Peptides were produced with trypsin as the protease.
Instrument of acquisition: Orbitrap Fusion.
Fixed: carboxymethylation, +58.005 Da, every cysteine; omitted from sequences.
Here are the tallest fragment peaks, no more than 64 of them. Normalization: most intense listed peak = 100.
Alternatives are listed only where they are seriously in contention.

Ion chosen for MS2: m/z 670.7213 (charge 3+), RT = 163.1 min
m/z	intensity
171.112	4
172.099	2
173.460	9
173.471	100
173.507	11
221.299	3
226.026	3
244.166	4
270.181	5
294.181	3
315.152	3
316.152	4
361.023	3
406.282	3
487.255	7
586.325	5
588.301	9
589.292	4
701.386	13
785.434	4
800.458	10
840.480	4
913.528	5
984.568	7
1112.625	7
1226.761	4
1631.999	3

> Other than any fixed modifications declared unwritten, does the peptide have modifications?
No, nothing to report.

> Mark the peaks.
244.166: y2+ +KP; 487.255: y5+ +GGE; 588.301: y6+ +T; 701.386: y7+ +L; 800.458: y8+ +V; 913.528: y9+ +L; 984.568: y10+ +A; 1112.625: y11+ +Q; 171.112: b2+ +GI; 270.181: b3+ +V; 785.434: b8+; 316.152: LSD internal

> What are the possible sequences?
GIVSLSDILQALVLTGGEKP (99%)

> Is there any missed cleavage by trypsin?
No site was missed.

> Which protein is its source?
5'-AMP-activated protein kinase subunit gamma-1 (PRKAG1, Q09138), residues 311 to 330 (not unique: other genes encoding it, 1).

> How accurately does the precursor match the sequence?
The expected m/z is 670.7209, making the error +0.6 ppm.

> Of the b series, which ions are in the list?
b2, b3 and b8.